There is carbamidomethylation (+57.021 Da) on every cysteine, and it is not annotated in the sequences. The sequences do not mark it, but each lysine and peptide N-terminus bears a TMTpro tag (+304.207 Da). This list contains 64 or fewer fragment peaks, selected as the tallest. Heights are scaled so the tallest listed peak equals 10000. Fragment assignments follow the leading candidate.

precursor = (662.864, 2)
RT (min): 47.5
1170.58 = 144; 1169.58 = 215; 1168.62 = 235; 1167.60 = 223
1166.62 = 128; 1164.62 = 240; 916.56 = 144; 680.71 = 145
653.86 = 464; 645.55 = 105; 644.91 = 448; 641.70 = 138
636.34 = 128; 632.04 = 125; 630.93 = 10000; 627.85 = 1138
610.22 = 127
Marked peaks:
916.56 b6
653.86 parent-H2O(2+)
Suggested sequence: AEQLAVSM[+15.9949]R (0.60)
Measured neutral mass: 1323.713 Da

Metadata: Organism: Streptomyces formicae. Sample details: material: whole-cell biomass; medium: SFM agar; time: 5 days growth. Cleavage enzyme: trypsin. Fragmentation was carried out by CID, with Orbitrap Eclipse as the instrument. Low-resolution MS/MS; allow 0.5 m/z on fragment masses.